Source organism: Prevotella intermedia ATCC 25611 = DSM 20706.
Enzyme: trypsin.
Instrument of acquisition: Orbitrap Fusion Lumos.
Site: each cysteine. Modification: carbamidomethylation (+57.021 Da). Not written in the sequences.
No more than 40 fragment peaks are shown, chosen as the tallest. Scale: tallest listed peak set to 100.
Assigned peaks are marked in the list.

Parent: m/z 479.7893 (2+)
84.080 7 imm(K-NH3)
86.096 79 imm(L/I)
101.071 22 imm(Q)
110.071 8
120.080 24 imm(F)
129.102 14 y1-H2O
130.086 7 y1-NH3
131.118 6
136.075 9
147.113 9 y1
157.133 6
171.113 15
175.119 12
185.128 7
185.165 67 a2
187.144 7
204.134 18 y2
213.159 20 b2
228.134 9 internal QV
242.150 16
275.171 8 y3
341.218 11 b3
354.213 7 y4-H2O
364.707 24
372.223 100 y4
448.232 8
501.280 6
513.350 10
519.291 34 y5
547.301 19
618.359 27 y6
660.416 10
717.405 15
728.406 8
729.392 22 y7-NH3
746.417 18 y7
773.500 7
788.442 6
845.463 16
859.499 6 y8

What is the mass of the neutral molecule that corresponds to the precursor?
In daltons, 957.564, from (m/z − 1.00728) × 2.

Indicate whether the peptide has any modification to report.
No modification to report.

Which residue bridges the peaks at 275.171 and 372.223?
The gap is 97.052, which matches proline (P), residue mass 97.053.

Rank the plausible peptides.
VLQVFPAGK
Chance of being right: 99%
Another precursor seems to contribute: LGAGIVLCR [z=2] - 171.11 b2; 175.12 y1; 242.15 b3; 448.23 y3; 547.30 y4; 717.41 y6; 788.44 y7; 845.46 y8